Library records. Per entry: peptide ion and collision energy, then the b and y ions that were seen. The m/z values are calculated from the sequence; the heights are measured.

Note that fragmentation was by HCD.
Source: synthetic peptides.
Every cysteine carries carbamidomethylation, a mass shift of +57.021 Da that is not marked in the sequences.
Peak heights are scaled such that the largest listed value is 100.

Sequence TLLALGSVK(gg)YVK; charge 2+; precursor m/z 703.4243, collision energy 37
147.113 15 y1+
215.139 100 b2+
246.181 4 y2+
328.223 43 b3+
399.260 15 b4+
409.245 17 y3+
504.298 3 y8++
651.382 30 y4+
750.451 10 y5+
837.483 14 y6+
894.504 64 y7+
1007.588 34 y8+
1078.625 31 y9+
1191.710 14 y10+

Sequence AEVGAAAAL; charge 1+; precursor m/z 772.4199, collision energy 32
132.102 3 y1+
201.087 60 b2+
203.139 22 y2+
274.176 7 y3+
300.155 30 b3+
345.213 7 y4+
357.177 39 b4+
416.250 3 y5+
428.214 68 b5+
473.272 4 y6+
499.251 100 b6+
570.288 76 b7+
572.340 6 y7+
641.325 16 b8+

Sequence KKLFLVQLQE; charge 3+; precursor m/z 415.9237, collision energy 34
129.102 16 b2++
148.060 100 y1+
257.197 8 b2+
259.178 1 b4++
276.119 4 y2+
315.721 4 b5++
365.255 15 b6++
370.281 6 b3+
429.284 20 b7++
485.826 2 b8++
517.350 9 b4+
630.434 20 b5+
729.502 19 b6+
857.561 20 b7+
970.645 2 b8+

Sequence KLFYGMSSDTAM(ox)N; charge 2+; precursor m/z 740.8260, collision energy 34
133.061 48 y1+
242.186 12 b2+
280.096 100 y2+
351.133 13 y3+
389.255 21 b3+
452.181 7 y4+
552.318 21 b4+
565.763 13 b10++
609.340 9 b5+
740.380 72 b6+
827.412 12 b7+
914.444 7 b8+
1029.471 20 b9+
1130.519 14 b10+
1201.556 23 b11+

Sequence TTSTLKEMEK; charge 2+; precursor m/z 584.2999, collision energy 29
147.113 27 y1+
203.103 46 b2+
276.155 8 y2+
290.135 1 b3+
391.182 3 b4+
407.196 13 y3+
439.736 8 y7++
483.252 69 y8++
504.266 4 b5+
533.776 42 y9++
536.238 16 y4+
664.333 32 y5+
761.404 7 b7+
777.417 22 y6+
878.465 28 y7+
892.444 9 b8+
965.497 100 y8+
1021.487 13 b9+
1066.545 6 y9+

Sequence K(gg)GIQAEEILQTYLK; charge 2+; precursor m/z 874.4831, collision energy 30
147.113 16 y1+
260.197 27 y2+
300.167 29 b2+
413.251 100 b3+
423.260 21 y3+
524.308 44 y4+
541.309 35 b4+
548.803 3 b9++
612.346 24 b5+
652.366 34 y5+
663.357 8 b11++
741.389 21 b6+
765.451 43 y6+
870.432 15 b7+
878.535 24 y7+
983.516 26 b8+
1007.577 34 y8+
1096.600 21 b9+
1136.620 56 y9+
1207.657 85 y10+
1224.658 9 b10+
1325.706 7 b11+
1335.715 60 y11+
1448.800 23 y12+
1488.769 6 b12+
1505.821 22 y13+

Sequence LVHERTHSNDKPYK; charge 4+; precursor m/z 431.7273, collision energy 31
147.113 19 y1+
204.118 8 y3++
213.160 10 b2+
268.166 2 y4++
310.176 16 y2+
325.679 3 y5++
350.219 6 b3+
407.229 39 y3+
415.883 1 y10+++
426.217 4 y7++
437.238 2 b7++
458.897 9 y11+++
472.244 1 b12+++
479.261 1 b4+
504.583 100 y12+++
526.599 2 b13+++
535.324 8 y4+
537.606 27 y13+++
537.776 2 b9++
595.289 8 b10++
623.320 3 y10++
650.351 4 y5+
659.337 2 b11++
687.842 13 y11++
756.371 3 y12++
764.394 2 y6+
851.426 3 y7+